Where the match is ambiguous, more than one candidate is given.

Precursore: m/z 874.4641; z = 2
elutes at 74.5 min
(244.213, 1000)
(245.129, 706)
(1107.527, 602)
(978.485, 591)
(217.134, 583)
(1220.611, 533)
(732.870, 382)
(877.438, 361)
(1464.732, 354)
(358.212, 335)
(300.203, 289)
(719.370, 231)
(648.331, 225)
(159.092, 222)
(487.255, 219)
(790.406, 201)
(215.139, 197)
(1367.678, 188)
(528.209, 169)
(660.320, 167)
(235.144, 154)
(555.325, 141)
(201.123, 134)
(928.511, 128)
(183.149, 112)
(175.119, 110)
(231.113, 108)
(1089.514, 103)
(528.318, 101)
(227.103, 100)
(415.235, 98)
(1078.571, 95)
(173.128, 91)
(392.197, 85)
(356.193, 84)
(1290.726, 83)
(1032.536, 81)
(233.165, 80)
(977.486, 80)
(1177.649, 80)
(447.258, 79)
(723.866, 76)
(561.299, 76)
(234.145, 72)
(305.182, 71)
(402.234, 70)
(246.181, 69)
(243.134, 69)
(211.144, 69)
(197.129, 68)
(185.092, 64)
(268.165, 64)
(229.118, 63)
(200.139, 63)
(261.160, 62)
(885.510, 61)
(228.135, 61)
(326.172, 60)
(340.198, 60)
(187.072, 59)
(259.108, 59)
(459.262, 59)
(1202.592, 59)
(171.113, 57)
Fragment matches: 246.181 y2 +VK | 447.258 y4 +SN | 561.299 y5 +N | 648.331 y6 +S | 719.370 y7 +A | 790.406 y8 +A | 877.438 y9 +S | 978.485 y10 +T | 1107.527 y11 +E | 1220.611 y12 +L | 1367.678 y13 +F | 1464.732 y14 +P | 732.870 y14(2+) | 171.113 b2 +LG | 528.318 b5 +IPF | 1089.514 y11-18 | 1202.592 y12-18 | 723.866 y14-18(2+) | 268.165 internal-GIP | 358.212 internal-IPF | 415.235 internal-GIPF | 487.255 internal-PFLE
Match: LGIPFLETSAASNSNVK (secure, 99%)
Mods: none
Chemical formula: C77H126N20O26
Calculated monoisotopic mass: 1746.9152 Da
Backbone bonds with an ion: 13 of 16
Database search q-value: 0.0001
Protein match: Rab family GTPase (EHI_127380, A0A8U0WQ04)
Species: Entamoeba histolytica

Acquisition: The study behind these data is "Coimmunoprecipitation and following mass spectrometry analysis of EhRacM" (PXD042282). Origin (species): Entamoeba histolytica HM-1:IMSS. Sample details: strain: HM-1:IMSS; material: trophozoites; genotype: empty vector (pEhEx-HA mock); treatment: DSP crosslinking; medium: BIS medium; extract: anti-HA co-immunoprecipitation eluate. Proteolysis: trypsin. Run on Orbitrap Fusion Lumos.